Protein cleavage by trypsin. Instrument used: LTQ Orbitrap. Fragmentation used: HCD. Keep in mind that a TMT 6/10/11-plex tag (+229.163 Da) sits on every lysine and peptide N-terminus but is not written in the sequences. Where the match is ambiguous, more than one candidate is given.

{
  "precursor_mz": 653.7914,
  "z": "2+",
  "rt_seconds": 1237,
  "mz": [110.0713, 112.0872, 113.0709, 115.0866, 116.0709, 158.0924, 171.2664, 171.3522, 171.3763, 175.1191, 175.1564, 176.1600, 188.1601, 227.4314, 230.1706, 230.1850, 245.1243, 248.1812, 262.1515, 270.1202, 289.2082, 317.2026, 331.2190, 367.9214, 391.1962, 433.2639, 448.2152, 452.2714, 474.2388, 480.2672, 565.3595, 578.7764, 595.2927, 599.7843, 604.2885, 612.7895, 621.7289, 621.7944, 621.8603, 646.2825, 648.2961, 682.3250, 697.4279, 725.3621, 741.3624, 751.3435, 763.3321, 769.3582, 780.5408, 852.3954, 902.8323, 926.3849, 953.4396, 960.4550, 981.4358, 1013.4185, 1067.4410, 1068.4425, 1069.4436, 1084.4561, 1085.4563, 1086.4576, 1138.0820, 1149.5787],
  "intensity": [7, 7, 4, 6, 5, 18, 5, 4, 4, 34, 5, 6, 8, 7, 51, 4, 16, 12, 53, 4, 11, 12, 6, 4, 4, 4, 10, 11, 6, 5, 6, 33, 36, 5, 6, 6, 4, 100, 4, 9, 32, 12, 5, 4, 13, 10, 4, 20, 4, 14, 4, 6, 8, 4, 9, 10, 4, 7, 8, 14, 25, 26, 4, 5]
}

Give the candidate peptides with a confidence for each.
{"SYDSSM[+15.9949]ESR": "99%"}

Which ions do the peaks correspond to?
621.7944 → parent-CH4SO 2+
262.1515 → y2
230.1706 → intact tag
595.2927 → b3
175.1191 → y1
648.2961 → y6-CH4SO
769.3582 → b5
158.0924 → y1-NH3
245.1243 → y2-NH3
852.3954 → b6-CH4SO
741.3624 → a5
317.2026 → b1
682.3250 → b4
452.2714 → a2
289.2082 → a1
751.3435 → b5-H2O
981.4358 → b7-CH4SO
112.0872 → immonium R-NH3
926.3849 → y8-CH4SO
480.2672 → b2
391.1962 → y3

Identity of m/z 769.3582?
You are looking at b5 at m/z 769.3582, which corresponds to the first 5 residues (SYDSS), charge 1+.

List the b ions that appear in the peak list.
b1, b2, b3, b4 and b5.

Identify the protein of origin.
Pre-mRNA-splicing factor CWC22 homolog (CWC22, Q9HCG8), residues 61 to 69.